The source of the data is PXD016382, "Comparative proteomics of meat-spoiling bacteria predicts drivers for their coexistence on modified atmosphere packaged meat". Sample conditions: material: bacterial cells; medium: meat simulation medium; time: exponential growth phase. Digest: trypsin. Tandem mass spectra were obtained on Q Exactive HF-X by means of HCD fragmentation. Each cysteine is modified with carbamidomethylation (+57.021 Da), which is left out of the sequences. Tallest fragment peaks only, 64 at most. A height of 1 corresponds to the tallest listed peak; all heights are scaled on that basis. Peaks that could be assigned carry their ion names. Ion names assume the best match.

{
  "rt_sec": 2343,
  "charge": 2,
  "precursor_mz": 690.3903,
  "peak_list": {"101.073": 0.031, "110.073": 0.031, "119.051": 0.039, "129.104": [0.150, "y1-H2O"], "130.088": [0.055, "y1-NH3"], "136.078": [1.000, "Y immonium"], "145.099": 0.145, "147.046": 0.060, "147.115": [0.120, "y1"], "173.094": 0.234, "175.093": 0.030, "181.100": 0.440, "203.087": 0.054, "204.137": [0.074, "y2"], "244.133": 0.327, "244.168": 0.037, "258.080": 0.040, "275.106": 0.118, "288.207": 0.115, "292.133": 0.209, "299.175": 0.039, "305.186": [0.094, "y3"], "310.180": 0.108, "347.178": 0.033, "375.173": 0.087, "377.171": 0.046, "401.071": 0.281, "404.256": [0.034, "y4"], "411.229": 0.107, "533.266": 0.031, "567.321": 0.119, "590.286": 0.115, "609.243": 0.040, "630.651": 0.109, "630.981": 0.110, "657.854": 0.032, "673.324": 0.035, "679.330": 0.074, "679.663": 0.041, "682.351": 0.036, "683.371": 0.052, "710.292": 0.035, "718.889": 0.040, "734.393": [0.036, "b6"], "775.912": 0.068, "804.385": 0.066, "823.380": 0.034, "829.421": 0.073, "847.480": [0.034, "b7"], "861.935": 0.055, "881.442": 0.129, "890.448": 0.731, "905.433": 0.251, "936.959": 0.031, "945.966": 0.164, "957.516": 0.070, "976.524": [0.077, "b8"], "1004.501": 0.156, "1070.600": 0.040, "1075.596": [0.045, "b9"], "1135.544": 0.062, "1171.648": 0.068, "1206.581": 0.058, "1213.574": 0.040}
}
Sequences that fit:
- VRSEYVIEVTGK (very high, 99%)
Molecular formula: C61H102N16O20; Monoisotopic mass: 1378.7456 Da; Precursor mass error: +14.8 ppm; Bond coverage: 6 of 11; Protein match: Aspartate--tRNA(Asp/Asn) ligase (aspS, A0AAW9K0X2); Location: 66-77; Observed mass: 1378.766 Da; Stretches of unproven order: V1-V6
Likely co-fragmented peptide: YQGGDNAGHTIKFDGVTYK, 3+, precursor 691.01. Ions: b2 292.133, y2 310.180, y3 411.229, y5 567.321, y6 682.351, y7 829.421, y8 957.516, y9 1070.600, y10 1171.648